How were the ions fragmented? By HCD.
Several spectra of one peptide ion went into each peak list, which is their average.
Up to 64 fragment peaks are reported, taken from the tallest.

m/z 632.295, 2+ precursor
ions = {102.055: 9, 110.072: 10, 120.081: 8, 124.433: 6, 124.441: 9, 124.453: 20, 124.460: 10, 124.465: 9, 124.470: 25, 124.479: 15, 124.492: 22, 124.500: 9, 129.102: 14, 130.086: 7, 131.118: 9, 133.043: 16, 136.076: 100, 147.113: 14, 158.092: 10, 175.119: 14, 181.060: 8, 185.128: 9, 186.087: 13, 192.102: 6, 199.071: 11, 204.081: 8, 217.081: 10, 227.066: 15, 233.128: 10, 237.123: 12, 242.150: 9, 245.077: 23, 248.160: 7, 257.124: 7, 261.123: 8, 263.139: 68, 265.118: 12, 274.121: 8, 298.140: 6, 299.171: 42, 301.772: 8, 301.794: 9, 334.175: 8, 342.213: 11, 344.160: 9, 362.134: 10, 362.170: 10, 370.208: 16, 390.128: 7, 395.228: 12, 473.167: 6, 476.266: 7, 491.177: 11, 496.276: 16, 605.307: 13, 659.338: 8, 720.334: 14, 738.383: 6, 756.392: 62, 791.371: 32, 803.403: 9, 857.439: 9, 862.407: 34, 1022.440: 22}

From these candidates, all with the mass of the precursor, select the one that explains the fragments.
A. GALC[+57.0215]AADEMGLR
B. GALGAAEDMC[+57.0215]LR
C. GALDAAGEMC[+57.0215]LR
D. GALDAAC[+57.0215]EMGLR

(A)

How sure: 0.99
Matched peaks:
102.055: imm(E)
133.043: imm(C(cam))
158.092: y1-NH3
175.119: y1
242.150: b3
476.266: y4
605.307: y5
720.334: y6
791.371: y7
862.407: y8
1022.440: y9